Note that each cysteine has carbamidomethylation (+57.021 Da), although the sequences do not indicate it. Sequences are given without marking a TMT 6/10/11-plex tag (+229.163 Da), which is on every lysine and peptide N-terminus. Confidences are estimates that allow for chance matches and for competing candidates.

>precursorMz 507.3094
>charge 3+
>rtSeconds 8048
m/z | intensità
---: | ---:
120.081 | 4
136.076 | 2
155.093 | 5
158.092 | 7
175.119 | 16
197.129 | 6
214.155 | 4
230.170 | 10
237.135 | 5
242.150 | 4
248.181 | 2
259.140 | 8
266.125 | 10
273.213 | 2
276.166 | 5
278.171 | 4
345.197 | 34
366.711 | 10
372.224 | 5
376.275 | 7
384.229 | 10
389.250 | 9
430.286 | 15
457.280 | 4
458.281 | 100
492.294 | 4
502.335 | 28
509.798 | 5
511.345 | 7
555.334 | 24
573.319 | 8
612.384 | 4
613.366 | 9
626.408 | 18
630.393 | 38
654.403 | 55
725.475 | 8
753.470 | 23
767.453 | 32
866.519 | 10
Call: DIPVVHQLLTR (0.99)
Mods: only the fixed ones
Monoisotopic mass: 1518.9085 Da
Precursor mass error: -1.4 ppm
Cleavages seen: 10 of 10
Precursor neutral mass: 1518.906 Da
Residues the ladder does not order: none
Matched peaks: y1-17 = 158.09; y1 = 175.12; int PV = 197.13; int QL-28 = 214.16; whole tag = 230.17; int VH = 237.14; int QL = 242.15; y2-17 = 259.14; int HQ = 266.13; y2 = 276.17; b1 = 345.20; y3-17 = 372.22; y6^2 = 384.23; y3 = 389.25; a2 = 430.29; b2 = 458.28; int HQLL = 492.29; y4 = 502.34; b7^2 = 509.80; b3 = 555.33; y5-18 = 612.38; y5-17 = 613.37; a4 = 626.41; y5 = 630.39; b4 = 654.40; a5 = 725.48; b5 = 753.47; y6 = 767.45; y7 = 866.52

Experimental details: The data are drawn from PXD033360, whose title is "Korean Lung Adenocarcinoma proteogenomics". Organism: Homo sapiens. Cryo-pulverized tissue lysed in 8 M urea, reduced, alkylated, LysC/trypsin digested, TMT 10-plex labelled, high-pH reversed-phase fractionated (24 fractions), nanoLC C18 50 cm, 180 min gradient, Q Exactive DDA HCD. Experimental condition: material: lung tissue; clinical group: never-smoker lung adenocarcinoma without EGFR or ALK alteration; extract: tryptic peptides, high-pH reversed-phase fraction, global proteome; fraction: 12. The proteins were cleaved with trypsin. Precursors were fragmented using HCD; instrument: Q Exactive.